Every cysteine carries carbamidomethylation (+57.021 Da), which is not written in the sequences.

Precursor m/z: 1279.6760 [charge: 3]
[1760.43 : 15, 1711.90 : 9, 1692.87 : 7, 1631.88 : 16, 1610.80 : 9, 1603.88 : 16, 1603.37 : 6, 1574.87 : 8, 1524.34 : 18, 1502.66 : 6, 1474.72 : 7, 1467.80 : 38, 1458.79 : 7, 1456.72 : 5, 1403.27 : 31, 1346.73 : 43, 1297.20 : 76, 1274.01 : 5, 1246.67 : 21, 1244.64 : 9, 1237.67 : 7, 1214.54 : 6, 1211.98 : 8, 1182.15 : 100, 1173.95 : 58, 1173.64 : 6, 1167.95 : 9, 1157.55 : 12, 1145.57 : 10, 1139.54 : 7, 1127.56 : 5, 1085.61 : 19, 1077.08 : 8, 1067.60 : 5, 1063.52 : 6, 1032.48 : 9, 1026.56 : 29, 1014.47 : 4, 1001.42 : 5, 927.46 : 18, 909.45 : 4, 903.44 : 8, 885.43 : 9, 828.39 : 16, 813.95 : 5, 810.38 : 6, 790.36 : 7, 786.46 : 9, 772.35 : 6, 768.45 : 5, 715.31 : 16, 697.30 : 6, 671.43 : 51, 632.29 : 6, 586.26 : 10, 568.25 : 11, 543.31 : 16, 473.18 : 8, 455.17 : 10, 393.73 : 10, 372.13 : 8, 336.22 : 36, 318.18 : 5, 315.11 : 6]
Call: FGLPCGGTIELVTEPLTPASGIAELLDAVEN(deam)GRLVAR (99%)
Mods: deamidation on N31; Chemical formula: C169H278N44O55S; Monoisotopic mass: 3836.0030 Da; Share of listed intensity explained: 83%; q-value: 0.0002; Taxon: Cupriavidus necator; Observed mass: 3836.006 Da; Order taken from the database: F1-L3, P15-L16, P18-I22, A23-D27, A28-E30, G32-R37
Fragment annotation: 671.43 (y6); 336.22 (y6++); 786.46 (y7 +N(deam)); 393.73 (y7++); 1085.61 (y10 +AVE); 543.31 (y10++); 813.95 (y15++); 1026.56 (y20++); 1077.08 (y21++ +T); 1182.15 (y23++ +PL); 1246.67 (y24++ +E); 1297.20 (y25++ +T); 1346.73 (y26++ +V); 1403.27 (y27++ +L); 1467.80 (y28++ +E); 1524.34 (y29++ +I); 1574.87 (y30++ +T); 1603.37 (y31++ +G); 1631.88 (y32++ +G); 1711.90 (y33++ +C); 1760.43 (y34++ +P); 1173.95 (y34+++); 318.18 (b3 +FGL); 632.29 (b6 +PCG); 790.36 (b8 +GT); 903.44 (b9 +I); 1032.48 (b10 +E); 1145.57 (b11 +L); 1244.64 (b12 +V); 1474.72 (b14 +TE); 1067.60 (y10-H2O); 1173.64 (y23-NH3++); 1237.67 (y24-H2O++); 1458.79 (y28-H2O++); 772.35 (b8-H2O); 885.43 (b9-H2O); 1014.47 (b10-H2O); 1127.56 (b11-H2O); 1456.72 (b14-H2O); 1274.01 (precursor-NH3+++); 315.11 (PCG internal); 372.13 (PCGG internal); 473.18 (PCGGT internal); 586.26 (PCGGTI internal); 1603.88 (y31++ 13C)

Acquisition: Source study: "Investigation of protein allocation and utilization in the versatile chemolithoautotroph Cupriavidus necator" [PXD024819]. Sampled organism(s): Cupriavidus necator H16. enzyme=trypsin. Peptides were fragmented with HCD and the spectra were recorded on Q Exactive HF.